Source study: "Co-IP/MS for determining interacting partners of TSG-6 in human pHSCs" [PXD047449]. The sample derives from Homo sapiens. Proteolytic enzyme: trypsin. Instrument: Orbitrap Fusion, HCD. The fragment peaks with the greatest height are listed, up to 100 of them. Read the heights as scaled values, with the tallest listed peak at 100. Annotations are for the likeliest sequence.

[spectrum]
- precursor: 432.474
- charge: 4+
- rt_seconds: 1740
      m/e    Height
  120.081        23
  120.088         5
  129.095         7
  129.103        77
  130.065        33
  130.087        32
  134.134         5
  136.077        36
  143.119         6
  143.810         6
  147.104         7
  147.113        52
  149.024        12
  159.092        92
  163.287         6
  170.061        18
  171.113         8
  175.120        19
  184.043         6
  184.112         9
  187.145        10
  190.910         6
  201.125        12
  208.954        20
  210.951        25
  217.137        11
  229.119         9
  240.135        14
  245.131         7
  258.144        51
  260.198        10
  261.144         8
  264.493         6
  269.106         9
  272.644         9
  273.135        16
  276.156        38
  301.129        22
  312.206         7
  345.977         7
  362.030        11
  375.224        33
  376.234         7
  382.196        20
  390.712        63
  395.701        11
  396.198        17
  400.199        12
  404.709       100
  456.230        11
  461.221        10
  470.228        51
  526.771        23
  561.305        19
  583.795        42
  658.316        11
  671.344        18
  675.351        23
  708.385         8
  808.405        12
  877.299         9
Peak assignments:
mz,ion
147.113,y_1 +K
276.156,y_2 +E
375.224,y_3 +V
561.305,y_4 +W
675.351,y_5 +N
671.344,b_5
808.405,b_6 +H
404.709,b_6^2
470.228,b_7^2 +M
526.771,b_8^2 +I
583.795,b_9^2 +N
129.103,y_1-18
130.087,y_1-17
258.144,y_2-18
130.065,y_2-17^2
272.644,y_4-17^2
658.316,y_5-17
395.701,b_6-18^2
396.198,b_6-17^2
461.221,b_7-18^2
201.125,int VE-28
217.137,int MI-28
229.119,int VE
245.131,int MI
269.106,int HM
273.135,int NW-28
301.129,int NW
400.199,int NWV
159.092,imm W
First choice: RKEQEHMINWVEK [99%]
PTMs: none
Elemental formula: C75H119N23O22S
Calculated monoisotopic mass: 1725.8621 Da
Intensity explained: 67%
Cleavages seen: 8 of 12
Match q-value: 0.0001
Taxon: Homo sapiens
Observed mass: 1725.867 Da
Stretches of unproven order: R1-E5